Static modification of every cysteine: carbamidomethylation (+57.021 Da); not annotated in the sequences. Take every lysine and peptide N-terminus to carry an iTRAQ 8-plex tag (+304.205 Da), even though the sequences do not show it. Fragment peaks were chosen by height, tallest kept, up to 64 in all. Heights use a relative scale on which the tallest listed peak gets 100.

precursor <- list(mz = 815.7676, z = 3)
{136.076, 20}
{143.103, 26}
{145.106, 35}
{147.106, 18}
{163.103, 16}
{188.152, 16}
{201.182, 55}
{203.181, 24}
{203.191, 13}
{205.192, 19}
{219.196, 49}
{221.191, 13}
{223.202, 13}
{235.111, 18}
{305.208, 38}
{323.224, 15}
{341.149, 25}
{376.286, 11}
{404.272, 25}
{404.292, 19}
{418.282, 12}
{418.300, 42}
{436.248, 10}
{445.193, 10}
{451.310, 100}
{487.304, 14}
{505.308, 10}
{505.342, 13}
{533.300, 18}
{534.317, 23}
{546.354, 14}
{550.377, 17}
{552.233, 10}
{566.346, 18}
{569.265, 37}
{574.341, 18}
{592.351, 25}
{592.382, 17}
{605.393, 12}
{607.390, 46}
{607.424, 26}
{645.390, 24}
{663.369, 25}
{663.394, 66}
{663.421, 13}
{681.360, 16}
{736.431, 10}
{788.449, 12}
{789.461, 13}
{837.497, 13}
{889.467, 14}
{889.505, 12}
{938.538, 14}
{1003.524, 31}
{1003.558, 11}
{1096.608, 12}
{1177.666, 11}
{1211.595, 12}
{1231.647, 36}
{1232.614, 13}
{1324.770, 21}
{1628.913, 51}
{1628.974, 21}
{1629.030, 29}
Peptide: VTSAPENIDFETTEGVK
Certainty: 99%
Modified residues: only the fixed ones | Formula: C93[13C]14H173N25[15N]2O37 | Error: -3.5 ppm | Bonds covered: 11 of 16 | Protein's organism: Arachis hypogaea | Residues the ladder does not order: T2-S3, P5-E6, I8-D9, F10-E11, E14-G15
Fragment assignments: 451.310 [y_1], 663.394 [b_4], 305.208 [cleaved tag], 1231.647 [b_9], 1003.524 [b_7], 592.351 [b_3], 404.272 [b_1], 645.390 [b_4-H2O], 574.341 [b_3-H2O], 550.377 [y_2], 938.538 [y_6], 837.497 [y_5], 889.505 [b_6], 376.286 [a_1], 736.431 [y_4]

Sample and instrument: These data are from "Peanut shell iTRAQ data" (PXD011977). Material from Arachis hypogaea was analysed. Recorded for this sample: run type: fraction series; material: shell; extract: high-pH reversed-phase peptide fraction; itraq channels: mixed treatment conditions. Digestion protease: trypsin. Instrument | TripleTOF 5600.